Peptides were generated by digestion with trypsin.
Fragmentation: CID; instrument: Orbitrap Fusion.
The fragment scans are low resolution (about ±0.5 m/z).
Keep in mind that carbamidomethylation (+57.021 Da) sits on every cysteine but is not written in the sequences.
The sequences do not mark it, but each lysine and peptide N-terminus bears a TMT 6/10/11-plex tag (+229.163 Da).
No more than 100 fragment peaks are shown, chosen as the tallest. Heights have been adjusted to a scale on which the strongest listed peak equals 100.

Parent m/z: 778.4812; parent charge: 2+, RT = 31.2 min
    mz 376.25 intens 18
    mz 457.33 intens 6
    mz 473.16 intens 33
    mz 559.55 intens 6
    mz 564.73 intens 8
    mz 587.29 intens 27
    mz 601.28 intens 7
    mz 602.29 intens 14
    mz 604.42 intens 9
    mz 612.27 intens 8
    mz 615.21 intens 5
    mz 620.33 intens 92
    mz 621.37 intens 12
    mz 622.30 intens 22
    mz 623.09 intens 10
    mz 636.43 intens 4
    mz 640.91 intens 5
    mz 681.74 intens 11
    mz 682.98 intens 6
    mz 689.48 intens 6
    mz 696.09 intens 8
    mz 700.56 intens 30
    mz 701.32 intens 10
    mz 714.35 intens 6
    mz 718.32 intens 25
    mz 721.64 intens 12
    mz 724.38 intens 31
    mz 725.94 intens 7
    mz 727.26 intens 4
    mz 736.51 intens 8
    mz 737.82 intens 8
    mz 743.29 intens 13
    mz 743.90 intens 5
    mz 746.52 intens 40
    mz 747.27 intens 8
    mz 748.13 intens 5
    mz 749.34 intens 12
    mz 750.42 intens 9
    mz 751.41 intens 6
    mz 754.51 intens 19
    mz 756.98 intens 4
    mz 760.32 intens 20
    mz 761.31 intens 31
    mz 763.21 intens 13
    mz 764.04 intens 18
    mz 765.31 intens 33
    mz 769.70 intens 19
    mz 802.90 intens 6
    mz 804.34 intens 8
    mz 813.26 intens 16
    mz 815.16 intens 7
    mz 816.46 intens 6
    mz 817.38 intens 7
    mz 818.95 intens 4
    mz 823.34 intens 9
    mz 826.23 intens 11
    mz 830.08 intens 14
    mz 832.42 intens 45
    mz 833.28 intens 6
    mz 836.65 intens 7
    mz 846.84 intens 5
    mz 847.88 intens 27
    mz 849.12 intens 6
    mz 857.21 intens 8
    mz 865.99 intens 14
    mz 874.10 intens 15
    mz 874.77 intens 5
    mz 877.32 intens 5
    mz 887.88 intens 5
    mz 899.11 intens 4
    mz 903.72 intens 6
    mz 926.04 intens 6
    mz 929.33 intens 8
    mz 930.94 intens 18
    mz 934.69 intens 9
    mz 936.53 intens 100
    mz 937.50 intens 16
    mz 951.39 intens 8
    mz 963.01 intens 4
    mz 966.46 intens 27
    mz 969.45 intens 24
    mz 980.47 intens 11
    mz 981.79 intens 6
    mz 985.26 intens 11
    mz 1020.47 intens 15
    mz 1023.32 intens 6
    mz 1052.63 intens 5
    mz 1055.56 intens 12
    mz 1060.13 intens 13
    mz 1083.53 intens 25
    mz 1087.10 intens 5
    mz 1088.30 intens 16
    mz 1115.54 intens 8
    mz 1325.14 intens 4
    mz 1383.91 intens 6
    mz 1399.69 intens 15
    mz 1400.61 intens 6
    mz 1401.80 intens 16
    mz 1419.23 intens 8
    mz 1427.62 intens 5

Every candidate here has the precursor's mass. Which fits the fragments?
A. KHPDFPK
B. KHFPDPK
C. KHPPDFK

Option A.

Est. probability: 90%
Fragment matches: y1+ at 376.25; y2+ at 473.16; b1+ at 587.29; y3-H2O+ at 602.29; y3+ at 620.33; y3+ 13C at 621.37; y4-NH3+ at 718.32; b2+ at 724.38; b3-NH3+ at 804.34; y5+ at 832.42; y5+ 13C at 833.28; b4+ at 936.53; b4+ 13C at 937.50; y6+ at 969.45; a5+ at 1055.56; b5+ at 1083.53